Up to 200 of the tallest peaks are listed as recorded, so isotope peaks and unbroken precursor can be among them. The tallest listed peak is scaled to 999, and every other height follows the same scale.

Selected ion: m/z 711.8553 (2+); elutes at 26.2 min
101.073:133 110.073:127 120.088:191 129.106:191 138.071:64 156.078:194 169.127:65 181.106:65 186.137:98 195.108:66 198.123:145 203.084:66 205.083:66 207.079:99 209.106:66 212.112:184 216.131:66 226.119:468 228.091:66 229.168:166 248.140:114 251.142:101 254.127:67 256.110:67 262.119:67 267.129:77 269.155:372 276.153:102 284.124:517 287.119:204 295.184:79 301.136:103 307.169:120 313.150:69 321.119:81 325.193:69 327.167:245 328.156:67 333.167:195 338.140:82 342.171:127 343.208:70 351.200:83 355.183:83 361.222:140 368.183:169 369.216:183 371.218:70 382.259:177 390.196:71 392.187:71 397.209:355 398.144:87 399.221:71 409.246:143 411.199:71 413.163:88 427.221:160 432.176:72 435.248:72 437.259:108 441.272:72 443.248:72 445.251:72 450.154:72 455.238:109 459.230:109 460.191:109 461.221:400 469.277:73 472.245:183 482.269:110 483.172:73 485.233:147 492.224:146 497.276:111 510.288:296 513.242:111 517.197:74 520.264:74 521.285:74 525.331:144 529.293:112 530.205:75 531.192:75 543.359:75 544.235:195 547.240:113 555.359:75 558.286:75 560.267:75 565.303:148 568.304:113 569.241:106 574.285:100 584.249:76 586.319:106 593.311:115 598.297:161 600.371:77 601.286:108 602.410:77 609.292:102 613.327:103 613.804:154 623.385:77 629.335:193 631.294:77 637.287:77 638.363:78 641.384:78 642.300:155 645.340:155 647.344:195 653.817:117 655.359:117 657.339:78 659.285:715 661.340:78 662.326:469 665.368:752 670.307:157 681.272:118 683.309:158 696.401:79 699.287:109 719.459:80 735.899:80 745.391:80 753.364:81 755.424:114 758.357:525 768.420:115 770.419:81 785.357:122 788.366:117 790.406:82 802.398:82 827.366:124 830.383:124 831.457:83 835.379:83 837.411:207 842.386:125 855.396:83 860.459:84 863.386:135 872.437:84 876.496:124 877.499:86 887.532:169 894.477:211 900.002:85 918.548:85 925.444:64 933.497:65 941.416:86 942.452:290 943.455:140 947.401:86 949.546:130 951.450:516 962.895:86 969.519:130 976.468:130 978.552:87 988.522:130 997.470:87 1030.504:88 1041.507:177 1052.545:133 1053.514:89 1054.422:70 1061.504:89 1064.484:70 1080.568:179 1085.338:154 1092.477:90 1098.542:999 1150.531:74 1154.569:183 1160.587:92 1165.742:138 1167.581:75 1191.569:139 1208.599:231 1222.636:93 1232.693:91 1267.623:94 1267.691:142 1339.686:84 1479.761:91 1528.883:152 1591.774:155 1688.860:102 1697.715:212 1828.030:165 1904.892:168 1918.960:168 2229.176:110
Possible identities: {"VPQFGGGDPADIIH": "99%"}
PTMs: none | Elemental formula: C64H95N17O20 | Error: +1.5 ppm | Share of listed intensity explained: 23% | Cleavages seen: 10 of 13 | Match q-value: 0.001 | Species: Homo sapiens | Order taken from the database: G7-D8, D11-I12
What each peak is: 101.073 [imm(Q)] | 110.073 [imm(H)] | 156.078 [y1] | 262.119 [int. FGG] | 284.124 [int. DPA] | 325.193 [b3] | 397.209 [int. PADI] | 455.238 [b4-NH3] | 497.276 [y4] | 568.304 [y5] | 613.804 [y12(2+)] | 647.344 [y6-H2O] | 653.817 [y13-NH3(2+)] | 662.326 [y13(2+)] | 665.368 [y6] | 758.357 [b8] | 837.411 [y8] | 855.396 [b9] | 951.450 [y10] | 1098.542 [y11] | 1154.569 [b12] | 1208.599 [y12-H2O] | 1267.623 [b13]

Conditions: organism=Homo sapiens. The sample: run type: fraction series; strain: IHW09043; material: HLA-homozygous B lymphoblastoid cells; medium: RPMI with 15% fetal bovine serum and sodium pyruvate; extract: HLA-DQ-bound peptides (SPVL3 antibody affinity eluate); fraction: RP-HPLC fraction 21. A protease was not used on the sample before the peptides were measured. Instrument used: TripleTOF 5600.